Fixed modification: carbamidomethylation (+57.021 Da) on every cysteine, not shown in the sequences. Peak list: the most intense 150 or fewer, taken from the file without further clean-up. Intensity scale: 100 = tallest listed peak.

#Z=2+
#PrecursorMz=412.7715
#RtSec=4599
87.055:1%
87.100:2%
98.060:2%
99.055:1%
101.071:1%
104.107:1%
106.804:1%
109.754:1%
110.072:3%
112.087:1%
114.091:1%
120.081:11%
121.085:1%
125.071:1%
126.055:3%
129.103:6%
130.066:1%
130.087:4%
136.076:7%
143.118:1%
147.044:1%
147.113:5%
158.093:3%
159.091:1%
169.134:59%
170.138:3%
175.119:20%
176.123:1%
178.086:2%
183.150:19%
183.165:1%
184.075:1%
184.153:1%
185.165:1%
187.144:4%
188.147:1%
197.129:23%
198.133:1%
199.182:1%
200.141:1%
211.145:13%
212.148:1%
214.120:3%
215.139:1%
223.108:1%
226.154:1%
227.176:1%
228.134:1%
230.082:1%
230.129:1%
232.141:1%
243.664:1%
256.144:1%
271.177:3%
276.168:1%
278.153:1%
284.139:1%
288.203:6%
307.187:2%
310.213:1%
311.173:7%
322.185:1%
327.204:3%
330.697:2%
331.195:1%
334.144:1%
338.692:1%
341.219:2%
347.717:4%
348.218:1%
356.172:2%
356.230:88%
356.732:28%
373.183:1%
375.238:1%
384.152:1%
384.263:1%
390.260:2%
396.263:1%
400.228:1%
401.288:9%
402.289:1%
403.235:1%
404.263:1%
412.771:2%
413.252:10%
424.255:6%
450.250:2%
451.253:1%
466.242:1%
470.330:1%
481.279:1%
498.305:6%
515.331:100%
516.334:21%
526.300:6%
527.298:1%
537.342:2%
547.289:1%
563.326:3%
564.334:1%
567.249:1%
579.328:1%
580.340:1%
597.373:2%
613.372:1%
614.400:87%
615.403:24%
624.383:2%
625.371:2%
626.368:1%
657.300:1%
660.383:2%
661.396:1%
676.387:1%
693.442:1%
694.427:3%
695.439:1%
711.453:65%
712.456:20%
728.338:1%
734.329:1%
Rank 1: LPVNLLR
Assignment confidence: 99%
Mods: none
Formula: C38H69N11O9
Calculated monoisotopic mass: 823.5280 Da
Share of listed intensity explained: 83%
Observed mass: 823.528 Da
Residues whose order the peaks leave open: none
Peak annotations:
87.055: immonium N
112.087: immonium R-NH3
158.093: y1-NH3
169.134: internal PV-CO
170.138: internal PV-CO isotope
175.119: y1
176.123: y1 isotope
183.150: a2
184.153: a2 isotope
197.129: internal PV
198.133: internal PV isotope
199.182: internal LL-CO
200.141: internal NL-CO
211.145: b2
212.148: b2 isotope
214.120: internal VN
227.176: internal LL
228.134: internal NL
271.177: y2-NH3
288.203: y2
310.213: b3
311.173: internal PVN
327.204: internal VNL
341.219: internal NLL
347.717: y6-NH3 2+
348.218: y6-NH3 2+ isotope
356.230: y6 2+
356.732: y6 2+ isotope
384.263: y3-NH3
396.263: a4
401.288: y3
402.289: y3 isotope
404.263: prec-NH3 2+
412.771: prec 2+
424.255: b4
498.305: y4-NH3
515.331: y4
516.334: y4 isotope
537.342: b5
597.373: y5-NH3
614.400: y5
615.403: y5 isotope
694.427: y6-NH3
711.453: y6
712.456: y6 isotope

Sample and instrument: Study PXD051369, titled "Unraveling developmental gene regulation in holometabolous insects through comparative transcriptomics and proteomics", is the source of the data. This sample is of Bombyx mori origin. The sample: material: whole animal; time: pupa, day 3 post-pupation; stage: pupa. Enzymatic digestion was performed using trypsin. Acquisition details: instrument Orbitrap Exploris 480, fragmentation HCD.